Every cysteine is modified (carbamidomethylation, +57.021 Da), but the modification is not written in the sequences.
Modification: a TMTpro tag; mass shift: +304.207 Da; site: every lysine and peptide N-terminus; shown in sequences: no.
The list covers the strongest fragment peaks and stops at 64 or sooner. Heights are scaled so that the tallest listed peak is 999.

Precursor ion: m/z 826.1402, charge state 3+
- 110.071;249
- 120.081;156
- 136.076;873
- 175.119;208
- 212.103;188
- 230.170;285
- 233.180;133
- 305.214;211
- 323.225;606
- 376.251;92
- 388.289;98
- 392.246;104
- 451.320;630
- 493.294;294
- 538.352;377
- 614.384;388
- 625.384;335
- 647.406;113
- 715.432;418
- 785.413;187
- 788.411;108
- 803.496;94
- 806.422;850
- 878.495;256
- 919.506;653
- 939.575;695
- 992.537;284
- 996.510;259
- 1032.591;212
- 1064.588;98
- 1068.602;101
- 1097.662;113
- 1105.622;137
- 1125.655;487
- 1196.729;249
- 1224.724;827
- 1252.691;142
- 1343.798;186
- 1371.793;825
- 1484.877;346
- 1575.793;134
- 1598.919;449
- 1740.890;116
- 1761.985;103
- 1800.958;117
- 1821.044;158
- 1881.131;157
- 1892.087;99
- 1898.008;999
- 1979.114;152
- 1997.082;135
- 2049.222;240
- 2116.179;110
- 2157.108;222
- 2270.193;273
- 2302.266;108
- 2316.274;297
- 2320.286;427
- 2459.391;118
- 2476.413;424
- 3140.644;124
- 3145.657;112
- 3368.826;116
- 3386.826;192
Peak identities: 451.320 [y1], 614.384 [y2], 715.432 [y3], 878.495 [y4], 992.537 [y5], 1105.622 [y6], 1252.691 [y7], 392.246 [b1], 939.575 [b3], 1125.655 [b4], 1224.724 [b5], 1371.793 [b6], 1484.877 [b7], 1598.919 [b8], 1761.985 [b9], 1097.662 [a4], 1196.729 [a5], 1343.798 [a6], 2476.413 [prec], 120.081 [immonium F], 136.076 [immonium Y], 305.214 [cleaved tag]
Ranking:
* SKDWVFLNYTYK, probability 0.80
* SKDWVFINYTYK, probability 0.15
I/L variants: identical fragment masses.
Neutral mass: 2475.399 Da

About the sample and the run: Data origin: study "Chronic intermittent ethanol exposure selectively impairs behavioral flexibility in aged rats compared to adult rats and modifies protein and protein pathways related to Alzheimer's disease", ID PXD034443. Sample species: Rattus norvegicus. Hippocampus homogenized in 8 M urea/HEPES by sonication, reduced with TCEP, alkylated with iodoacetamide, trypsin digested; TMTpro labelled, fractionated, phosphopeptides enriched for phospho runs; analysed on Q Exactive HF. Recorded for this sample: material: hippocampus; time: young adult (8 weeks old at start); tmt mix: ethanol gavage and water gavage rats; fraction: 21. The digesting enzyme was trypsin. Data were collected on Q Exactive HF.